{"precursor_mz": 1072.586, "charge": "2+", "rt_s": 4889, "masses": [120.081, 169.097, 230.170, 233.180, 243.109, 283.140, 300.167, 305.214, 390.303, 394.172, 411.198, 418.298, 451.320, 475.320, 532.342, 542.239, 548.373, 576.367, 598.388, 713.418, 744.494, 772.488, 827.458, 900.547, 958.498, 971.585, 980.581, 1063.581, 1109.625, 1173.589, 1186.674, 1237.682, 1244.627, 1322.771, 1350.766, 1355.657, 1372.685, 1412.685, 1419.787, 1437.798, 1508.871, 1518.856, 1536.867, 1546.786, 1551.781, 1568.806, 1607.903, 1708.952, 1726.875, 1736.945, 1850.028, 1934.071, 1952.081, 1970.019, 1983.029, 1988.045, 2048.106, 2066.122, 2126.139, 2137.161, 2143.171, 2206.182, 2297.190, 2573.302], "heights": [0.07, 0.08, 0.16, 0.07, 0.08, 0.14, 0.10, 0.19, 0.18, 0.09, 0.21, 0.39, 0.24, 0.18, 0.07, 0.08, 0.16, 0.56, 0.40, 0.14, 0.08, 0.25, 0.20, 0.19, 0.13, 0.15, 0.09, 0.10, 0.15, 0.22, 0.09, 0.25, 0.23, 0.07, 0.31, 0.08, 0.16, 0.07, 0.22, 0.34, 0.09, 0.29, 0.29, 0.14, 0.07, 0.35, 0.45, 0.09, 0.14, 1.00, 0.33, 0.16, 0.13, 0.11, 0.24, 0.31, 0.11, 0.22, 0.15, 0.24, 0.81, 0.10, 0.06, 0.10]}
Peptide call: [TMTpro]-IGTPVQATNMNDFK[TMTpro] (confident, 99%)
Theoretical neutral mass: 2143.1593 Da | Bond coverage: 11 of 13 | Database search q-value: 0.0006 | Source protein: Thioredoxin-like protein 1 (Txnl1, Q920J4) | Position in protein: 266-279 | Taxon: Rattus norvegicus | Observed mass: 2143.157 Da | Peptide ends: one end was not made by the enzyme
What each peak is: 120.081 -> F immonium | 305.214 -> whole tag | 390.303 -> a(1) | 418.298 -> b(1) | 451.320 -> y(1) | 475.320 -> b(2) | 548.373 -> a(3) | 576.367 -> b(3) | 598.388 -> y(2) | 713.418 -> y(3) | 744.494 -> a(5) | 772.488 -> b(5) | 827.458 -> y(4) | 900.547 -> b(6) | 958.498 -> y(5) | 971.585 -> b(7) | 1063.581 -> precursor-18^2 | 1173.589 -> y(7) | 1186.674 -> b(9) | 1244.627 -> y(8) | 1355.657 -> y(9)-17 | 1372.685 -> y(9) | 1546.786 -> b(12) | 1551.781 -> y(11)-17 | 1568.806 -> y(11) | 1726.875 -> y(13)

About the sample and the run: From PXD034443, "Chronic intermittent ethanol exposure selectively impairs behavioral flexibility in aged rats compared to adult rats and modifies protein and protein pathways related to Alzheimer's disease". Species sampled: Rattus norvegicus. Sample details: material: hippocampus; time: young adult (8 weeks old at start); tmt mix: ethanol gavage and water gavage rats; fraction: 8. Digestion was done with trypsin. The instrument in this experiment was Q Exactive HF.